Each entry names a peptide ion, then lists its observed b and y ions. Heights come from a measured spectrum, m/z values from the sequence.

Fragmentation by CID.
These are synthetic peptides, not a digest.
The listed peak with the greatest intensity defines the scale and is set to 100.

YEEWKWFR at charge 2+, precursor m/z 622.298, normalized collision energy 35
MZ 175.119 INT 1 [y1+]
MZ 293.113 INT 45 [b2+]
MZ 318.684 INT 1 [y4++]
MZ 322.187 INT 25 [y2+]
MZ 411.724 INT 13 [y5++]
MZ 422.156 INT 38 [b3+]
MZ 476.245 INT 33 [y6++]
MZ 508.267 INT 100 [y3+]
MZ 540.767 INT 17 [y7++]
MZ 608.235 INT 24 [b4+]
MZ 636.362 INT 57 [y4+]
MZ 736.330 INT 6 [b5+]
MZ 822.441 INT 78 [y5+]
MZ 922.409 INT 12 [b6+]
MZ 951.484 INT 68 [y6+]
MZ 1069.478 INT 8 [b7+]
MZ 1080.526 INT 4 [y7+]

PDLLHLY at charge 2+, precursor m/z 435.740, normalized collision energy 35
MZ 182.081 INT 21 [y1+]
MZ 213.087 INT 34 [b2+]
MZ 288.661 INT 43 [b5++]
MZ 295.165 INT 51 [y2+]
MZ 326.171 INT 21 [b3+]
MZ 345.203 INT 74 [b6++]
MZ 545.308 INT 22 [y4+]
MZ 576.314 INT 100 [b5+]
MZ 658.392 INT 48 [y5+]
MZ 689.398 INT 28 [b6+]
MZ 773.419 INT 32 [y6+]

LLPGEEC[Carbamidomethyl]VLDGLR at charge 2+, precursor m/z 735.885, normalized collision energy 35
MZ 345.224 INT 2 [y3+]
MZ 460.251 INT 1 [y4+]
MZ 622.801 INT 100 [y11++]
MZ 961.477 INT 1 [y8+]
MZ 1011.518 INT 1 [b9+]
MZ 1244.594 INT 4 [y11+]

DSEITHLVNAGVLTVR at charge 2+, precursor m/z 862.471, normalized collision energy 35
MZ 274.187 INT 2 [y2+]
MZ 332.109 INT 5 [b3+]
MZ 375.235 INT 6 [y3+]
MZ 415.248 INT 3 [y8++]
MZ 445.193 INT 3 [b4+]
MZ 488.319 INT 12 [y4+]
MZ 546.241 INT 6 [b5+]
MZ 569.280 INT 1 [b11++]
MZ 587.388 INT 5 [y5+]
MZ 589.854 INT 21 [y11++]
MZ 618.815 INT 2 [b12++]
MZ 640.378 INT 23 [y12++]
MZ 644.409 INT 22 [y6+]
MZ 683.299 INT 25 [b6+]
MZ 696.920 INT 14 [y13++]
MZ 715.446 INT 20 [y7+]
MZ 761.441 INT 7 [y14++]
MZ 775.415 INT 2 [b15++]
MZ 796.384 INT 74 [b7+]
MZ 804.957 INT 51 [y15++]
MZ 829.489 INT 76 [y8+]
MZ 895.452 INT 27 [b8+]
MZ 928.557 INT 100 [y9+]
MZ 1009.495 INT 10 [b9+]
MZ 1041.641 INT 67 [y10+]
MZ 1080.532 INT 15 [b10+]
MZ 1137.553 INT 6 [b11+]
MZ 1178.700 INT 45 [y11+]
MZ 1236.622 INT 11 [b12+]
MZ 1279.748 INT 32 [y12+]
MZ 1349.706 INT 6 [b13+]
MZ 1392.832 INT 2 [y13+]
MZ 1450.754 INT 2 [b14+]
MZ 1549.822 INT 3 [b15+]

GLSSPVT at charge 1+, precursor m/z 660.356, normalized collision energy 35
MZ 219.134 INT 1 [y2+]
MZ 316.187 INT 100 [y3+]
MZ 345.177 INT 2 [b4+]
MZ 403.219 INT 22 [y4+]
MZ 442.230 INT 7 [b5+]
MZ 490.251 INT 16 [y5+]
MZ 541.298 INT 72 [b6+]
MZ 603.335 INT 2 [y6+]

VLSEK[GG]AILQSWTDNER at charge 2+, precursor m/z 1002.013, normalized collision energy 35
MZ 304.162 INT 1 [y2+]
MZ 418.204 INT 15 [y3+]
MZ 429.234 INT 1 [b4+]
MZ 533.231 INT 11 [y4+]
MZ 634.279 INT 27 [y5+]
MZ 671.372 INT 14 [b5+]
MZ 685.377 INT 3 [b11++]
MZ 742.409 INT 17 [b6+]
MZ 787.900 INT 10 [y12++]
MZ 820.358 INT 34 [y6+]
MZ 852.421 INT 4 [y13++]
MZ 855.493 INT 42 [b7+]
MZ 895.937 INT 30 [y14++]
MZ 907.390 INT 87 [y7+]
MZ 952.479 INT 4 [y15++]
MZ 968.578 INT 38 [b8+]
MZ 1035.449 INT 50 [y8+]
MZ 1096.636 INT 31 [b9+]
MZ 1148.533 INT 100 [y9+]
MZ 1183.668 INT 11 [b10+]
MZ 1261.617 INT 41 [y10+]
MZ 1332.654 INT 38 [y11+]
MZ 1369.747 INT 11 [b11+]
MZ 1470.795 INT 4 [b12+]
MZ 1574.792 INT 5 [y12+]
MZ 1585.822 INT 6 [b13+]
MZ 1699.865 INT 2 [b14+]
MZ 1790.867 INT 2 [y14+]
MZ 1828.908 INT 3 [b15+]

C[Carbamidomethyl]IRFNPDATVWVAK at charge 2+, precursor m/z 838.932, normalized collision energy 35
MZ 317.218 INT 8 [y3+]
MZ 387.729 INT 1 [y7++]
MZ 430.223 INT 5 [b3+]
MZ 452.211 INT 4 [b7++]
MZ 487.729 INT 2 [b8++]
MZ 493.769 INT 2 [y9++]
MZ 503.298 INT 26 [y4+]
MZ 538.253 INT 15 [b9++]
MZ 577.292 INT 3 [b4+]
MZ 587.787 INT 7 [b10++]
MZ 602.366 INT 9 [y5+]
MZ 624.325 INT 1 [y11++]
MZ 680.827 INT 50 [b11++]
MZ 691.334 INT 23 [b5+]
MZ 702.375 INT 3 [y12++]
MZ 703.414 INT 7 [y6+]
MZ 730.361 INT 21 [b12++]
MZ 758.917 INT 3 [y13++]
MZ 765.880 INT 11 [b13++]
MZ 774.451 INT 44 [y7+]
MZ 788.387 INT 5 [b6+]
MZ 889.478 INT 2 [y8+]
MZ 903.414 INT 62 [b7+]
MZ 974.451 INT 15 [b8+]
MZ 986.531 INT 12 [y9+]
MZ 1075.499 INT 19 [b9+]
MZ 1100.573 INT 4 [y10+]
MZ 1174.567 INT 100 [b10+]
MZ 1247.642 INT 7 [y11+]
MZ 1360.647 INT 33 [b11+]
MZ 1459.715 INT 39 [b12+]
MZ 1530.752 INT 25 [b13+]

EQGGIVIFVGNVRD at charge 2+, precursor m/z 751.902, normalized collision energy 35
MZ 258.108 INT 1 [b2+]
MZ 290.146 INT 7 [y2+]
MZ 389.214 INT 6 [y3+]
MZ 485.235 INT 8 [b5+]
MZ 503.257 INT 12 [y4+]
MZ 560.279 INT 74 [y5+]
MZ 566.330 INT 55 [y10++]
MZ 584.304 INT 11 [b6+]
MZ 623.351 INT 3 [y12++]
MZ 659.347 INT 35 [y6+]
MZ 685.383 INT 15 [b13++]
MZ 687.380 INT 3 [y13++]
MZ 697.388 INT 19 [b7+]
MZ 806.416 INT 100 [y7+]
MZ 844.456 INT 10 [b8+]
MZ 919.500 INT 73 [y8+]
MZ 943.525 INT 17 [b9+]
MZ 1000.546 INT 5 [b10+]
MZ 1018.568 INT 59 [y9+]
MZ 1114.589 INT 3 [b11+]
MZ 1131.652 INT 4 [y10+]
MZ 1188.674 INT 2 [y11+]
MZ 1213.658 INT 5 [b12+]
MZ 1245.695 INT 12 [y12+]